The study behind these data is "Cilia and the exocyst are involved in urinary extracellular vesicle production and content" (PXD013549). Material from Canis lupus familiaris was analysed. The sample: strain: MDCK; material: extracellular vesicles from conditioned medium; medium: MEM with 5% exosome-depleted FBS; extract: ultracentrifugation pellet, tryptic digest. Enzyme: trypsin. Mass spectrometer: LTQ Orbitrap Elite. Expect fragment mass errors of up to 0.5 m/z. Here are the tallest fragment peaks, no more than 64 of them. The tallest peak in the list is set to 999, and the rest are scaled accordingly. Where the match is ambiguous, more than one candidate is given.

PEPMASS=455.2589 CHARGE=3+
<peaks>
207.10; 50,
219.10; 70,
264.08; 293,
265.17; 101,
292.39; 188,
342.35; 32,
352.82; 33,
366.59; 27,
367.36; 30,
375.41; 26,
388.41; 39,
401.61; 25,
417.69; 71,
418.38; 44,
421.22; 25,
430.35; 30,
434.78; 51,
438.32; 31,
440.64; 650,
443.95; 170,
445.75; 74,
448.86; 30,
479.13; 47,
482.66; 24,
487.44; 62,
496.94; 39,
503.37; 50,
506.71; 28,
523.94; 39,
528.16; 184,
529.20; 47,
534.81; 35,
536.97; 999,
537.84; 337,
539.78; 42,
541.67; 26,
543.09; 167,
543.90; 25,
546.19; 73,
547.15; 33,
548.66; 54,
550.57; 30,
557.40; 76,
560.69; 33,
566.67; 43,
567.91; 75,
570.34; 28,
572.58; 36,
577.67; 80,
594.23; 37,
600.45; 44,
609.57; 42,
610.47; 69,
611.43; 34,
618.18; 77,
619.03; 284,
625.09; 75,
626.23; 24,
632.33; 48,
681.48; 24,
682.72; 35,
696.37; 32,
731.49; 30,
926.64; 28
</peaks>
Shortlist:
  [Carbamidomethyl]-AYVNKVEDLKK | good, 85%
  anything else | speculative, 15%
Mods: carbamidomethylation on the N-terminus
Formula: C61H102N16O19
Calculated mass: 1362.7507 Da
Precursor error: +3.0 ppm
Neutral mass: 1362.755 Da
Residues whose order the peaks leave open: A1-Y2, V3-K5, L9-K11
Marked peaks:
a2 264.08
b2 292.39
y3 388.41
y4 503.37
y9-H2O++ or y9-NH3++ 528.16
y9++ 536.97
y5 632.33
y6 731.49